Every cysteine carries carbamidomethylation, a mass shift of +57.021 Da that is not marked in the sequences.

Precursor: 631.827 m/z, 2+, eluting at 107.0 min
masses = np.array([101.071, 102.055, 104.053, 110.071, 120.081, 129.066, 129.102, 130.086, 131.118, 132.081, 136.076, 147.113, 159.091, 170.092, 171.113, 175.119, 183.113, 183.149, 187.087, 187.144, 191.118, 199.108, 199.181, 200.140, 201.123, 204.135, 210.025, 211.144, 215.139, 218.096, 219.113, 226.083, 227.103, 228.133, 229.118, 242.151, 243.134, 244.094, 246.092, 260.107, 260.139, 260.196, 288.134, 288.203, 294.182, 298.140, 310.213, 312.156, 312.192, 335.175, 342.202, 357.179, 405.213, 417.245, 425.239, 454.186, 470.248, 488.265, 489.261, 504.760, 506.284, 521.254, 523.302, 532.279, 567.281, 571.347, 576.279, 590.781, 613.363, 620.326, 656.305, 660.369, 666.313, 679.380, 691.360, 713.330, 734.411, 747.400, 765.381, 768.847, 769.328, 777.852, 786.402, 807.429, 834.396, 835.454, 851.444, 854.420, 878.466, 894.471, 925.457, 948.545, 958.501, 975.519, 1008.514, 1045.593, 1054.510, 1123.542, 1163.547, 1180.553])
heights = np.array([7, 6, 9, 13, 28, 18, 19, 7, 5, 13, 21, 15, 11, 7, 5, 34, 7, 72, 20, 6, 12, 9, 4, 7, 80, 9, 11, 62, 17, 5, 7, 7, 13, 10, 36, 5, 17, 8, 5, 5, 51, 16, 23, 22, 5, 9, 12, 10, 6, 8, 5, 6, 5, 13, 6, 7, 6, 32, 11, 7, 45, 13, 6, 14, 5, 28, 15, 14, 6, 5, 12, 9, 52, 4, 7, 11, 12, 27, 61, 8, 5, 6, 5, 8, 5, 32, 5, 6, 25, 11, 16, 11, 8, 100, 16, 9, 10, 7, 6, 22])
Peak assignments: 975.519 = y8 | 765.381 = y6 | 666.313 = y5 | 260.139 = a2 | 506.284 = y4 | 175.119 = y1 | 488.265 = y8²⁺ | 878.466 = y7 | 288.134 = b2 | 110.071 = imm(H) | 310.213 = internal PLV | 489.261 = y4-NH3 | 159.091 = imm(W) | 958.501 = y8-NH3 | 854.420 = b7
Candidate sequences:
1. TWPLVCPPHR: 0.99
Mods: only the fixed ones
Matched intensity: 31%
Bonds covered: 7 of 9
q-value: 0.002
Measured neutral mass: 1261.639 Da

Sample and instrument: The sample was prepared from Dreissena rostriformis bugensis. Sample details: material: digestive gland. Protease: trypsin. Acquisition instrument: Q Exactive HF-X.